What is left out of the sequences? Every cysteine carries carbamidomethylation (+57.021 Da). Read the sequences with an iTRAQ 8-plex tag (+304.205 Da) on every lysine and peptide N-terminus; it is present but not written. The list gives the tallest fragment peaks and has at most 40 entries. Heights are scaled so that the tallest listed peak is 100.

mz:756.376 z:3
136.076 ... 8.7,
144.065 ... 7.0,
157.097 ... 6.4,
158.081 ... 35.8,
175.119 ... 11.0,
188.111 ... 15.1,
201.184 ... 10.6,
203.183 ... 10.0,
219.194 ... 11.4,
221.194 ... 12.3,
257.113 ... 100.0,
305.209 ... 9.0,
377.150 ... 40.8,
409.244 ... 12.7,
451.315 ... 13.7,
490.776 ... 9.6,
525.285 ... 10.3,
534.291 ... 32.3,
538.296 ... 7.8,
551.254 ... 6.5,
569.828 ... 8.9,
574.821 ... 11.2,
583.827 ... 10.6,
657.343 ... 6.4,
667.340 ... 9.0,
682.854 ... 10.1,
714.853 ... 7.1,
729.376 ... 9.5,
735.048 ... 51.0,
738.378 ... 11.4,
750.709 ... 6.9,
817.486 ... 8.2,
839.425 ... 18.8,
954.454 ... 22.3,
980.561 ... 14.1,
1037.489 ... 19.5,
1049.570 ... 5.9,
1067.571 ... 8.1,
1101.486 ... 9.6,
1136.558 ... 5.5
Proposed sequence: RAGVEYSVM[Oxidation]DTAESLYR (prob. 99%)
Modifications: oxidation on M9; Elemental formula: C90[13C]7H155N26[15N]O33S; Species: Phaeodactylum tricornutum; Residues the ladder does not order: R1-E5, S14-Y16
Fragment ions: precursor-CH4SO+++ = 735.048 | b7++ = 534.291 | y8+ = 954.454 | y9-CH4SO+ = 1037.489 | y7+ = 839.425 | b5++ = 409.244 | y6+ = 738.378 | b8-H2O++ = 574.821 | y1+ = 175.119 | b8++ = 583.827 | b7-H2O++ = 525.285 | y9+ = 1101.486 | b6++ = 490.776 | y5+ = 667.340 | Y immonium = 136.076 | b5+ = 817.486 | b7+ = 1067.571 | y4+ = 538.296 | b10++ = 714.853 | precursor-NH3+++ = 750.709 | y9++ = 551.254 | b9++ = 657.343 | b7-H2O+ = 1049.570 | y10-CH4SO+ = 1136.558

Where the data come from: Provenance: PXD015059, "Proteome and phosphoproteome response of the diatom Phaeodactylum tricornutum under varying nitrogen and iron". Organism of origin: Phaeodactylum tricornutum. Sample details: material: cells. Digestion enzyme: trypsin. Instrument | LTQ Orbitrap Velos.